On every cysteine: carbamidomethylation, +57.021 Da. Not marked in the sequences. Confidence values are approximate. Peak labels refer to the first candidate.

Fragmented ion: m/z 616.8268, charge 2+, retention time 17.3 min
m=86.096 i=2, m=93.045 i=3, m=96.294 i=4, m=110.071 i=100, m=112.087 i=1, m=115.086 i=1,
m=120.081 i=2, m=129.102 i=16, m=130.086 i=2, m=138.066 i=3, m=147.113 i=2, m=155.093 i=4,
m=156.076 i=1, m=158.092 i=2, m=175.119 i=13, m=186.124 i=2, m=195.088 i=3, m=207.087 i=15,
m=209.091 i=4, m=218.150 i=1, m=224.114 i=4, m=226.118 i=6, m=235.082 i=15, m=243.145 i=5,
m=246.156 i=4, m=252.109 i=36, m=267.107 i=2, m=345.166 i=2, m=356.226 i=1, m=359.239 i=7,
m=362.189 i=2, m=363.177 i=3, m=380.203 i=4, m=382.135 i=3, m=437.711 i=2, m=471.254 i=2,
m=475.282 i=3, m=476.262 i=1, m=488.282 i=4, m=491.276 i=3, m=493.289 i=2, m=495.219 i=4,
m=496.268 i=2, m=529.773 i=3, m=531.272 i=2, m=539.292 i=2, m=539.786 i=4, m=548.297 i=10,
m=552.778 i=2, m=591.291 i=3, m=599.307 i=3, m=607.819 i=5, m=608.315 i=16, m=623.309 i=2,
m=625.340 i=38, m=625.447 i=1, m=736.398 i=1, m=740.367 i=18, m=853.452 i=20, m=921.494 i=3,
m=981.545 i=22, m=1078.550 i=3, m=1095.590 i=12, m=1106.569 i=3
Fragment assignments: 110.071 (immonium H), 625.340 (y5), 252.109 (b2), 981.545 (y8), 853.452 (y7), 740.367 (y6), 608.315 (b5), 235.082 (b2-17), 175.119 (y1), 1095.590 (y9), 548.297 (y9(2+)), 359.239 (y3), 607.819 (prec-18(2+)), 243.145 (internal NK), 539.786 (y9-17(2+)), 488.282 (y4), 380.203 (b3), 224.114 (a2), 495.219 (internal LDHE), 246.156 (y2), 529.773 (b9(2+)), 591.291 (b5-17), 363.177 (b3-17), 382.135 (internal DHE), 491.276 (y8(2+)), 471.254 (y4-17), 86.096 (immonium L/I), 362.189 (b3-18), 267.107 (internal HE), 158.092 (y1-17), 539.292 (y9-18(2+)), 493.289 (b4), 437.711 (b7(2+)), 112.087 (immonium R-17), 356.226 (internal NKL), 476.262 (b4-17)
Possible peptides:
#1 HNKLDHEIAR | very strong, 99%
Modifications: none
Calculated mass: 1231.6422 Da
Error: -2.5 ppm
Explained intensity: 80%
From protein: Uncharacterized protein YdcH (ydcH, P0ACW6)
Protein positions: 26-35
Protein's organism: Escherichia coli
Measured neutral mass: 1231.639 Da
Order not shown by the fragments: none

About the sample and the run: In terms of species, the sample is from Escherichia coli. The proteins were cleaved with trypsin. The measurements used Q Exactive as the mass spectrometer and HCD for fragmentation.